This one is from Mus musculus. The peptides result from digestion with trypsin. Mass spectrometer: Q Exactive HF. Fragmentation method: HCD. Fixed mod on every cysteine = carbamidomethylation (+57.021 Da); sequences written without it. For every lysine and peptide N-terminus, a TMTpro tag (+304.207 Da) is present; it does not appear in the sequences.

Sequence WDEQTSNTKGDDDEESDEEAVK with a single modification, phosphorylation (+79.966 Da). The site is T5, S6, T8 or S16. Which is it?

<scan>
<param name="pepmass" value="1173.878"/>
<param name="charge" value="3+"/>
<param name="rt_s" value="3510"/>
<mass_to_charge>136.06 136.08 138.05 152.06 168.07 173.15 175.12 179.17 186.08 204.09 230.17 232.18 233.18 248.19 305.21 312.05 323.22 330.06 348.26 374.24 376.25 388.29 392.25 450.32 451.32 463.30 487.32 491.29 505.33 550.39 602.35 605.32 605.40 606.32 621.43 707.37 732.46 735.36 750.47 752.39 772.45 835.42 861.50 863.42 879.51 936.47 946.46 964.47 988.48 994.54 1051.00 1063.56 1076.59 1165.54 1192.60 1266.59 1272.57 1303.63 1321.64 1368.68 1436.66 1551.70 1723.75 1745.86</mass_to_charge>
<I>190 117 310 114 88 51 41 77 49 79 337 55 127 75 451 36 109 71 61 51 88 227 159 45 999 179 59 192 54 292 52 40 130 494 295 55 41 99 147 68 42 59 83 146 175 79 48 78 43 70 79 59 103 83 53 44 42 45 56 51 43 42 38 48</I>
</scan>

Looking at b_13²⁺ at 1051.00 and b_8 at 1266.59, the match is with S16, not with T8. When tested against b_13²⁺ at 1051.00, b_7 at 1165.54 and b_8 at 1266.59, the placement at S16 holds and the placement at S6 does not. For b_5 at 964.47, b_13²⁺ at 1051.00 and b_7 at 1165.54, S16 gives a match and placement on T5 gives none. Modification site S16, peptide WDEQTSNTKGDDDEES[+79.9663]DEEAVK.

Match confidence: 99%
Peak assignments: y_1 (451.32); b_2 (606.32); intact tag (305.21); y_3 (621.43); y_2 (550.39); b_1 (491.29); a_1 (463.30); y_5 (879.51); y_4 (750.47); b_4 (863.42); b_3 (735.36); y_5-H2O (861.50); b_7 (1165.54); a_5 (936.47); b_13²⁺ (1051.00); b_5 (964.47); y_6 (994.54); y_7-H3PO4 (1063.56); a_4 (835.42); y_9-H3PO4 (1321.64); a_3 (707.37); y_8-H3PO4 (1192.60); b_5-H2O (946.46); b_8 (1266.59); y_10-H3PO4 (1436.66); y_11-H3PO4 (1551.70); y_8-H2O (1272.57); y_4-H2O (732.46); y_13-H3PO4 (1723.75)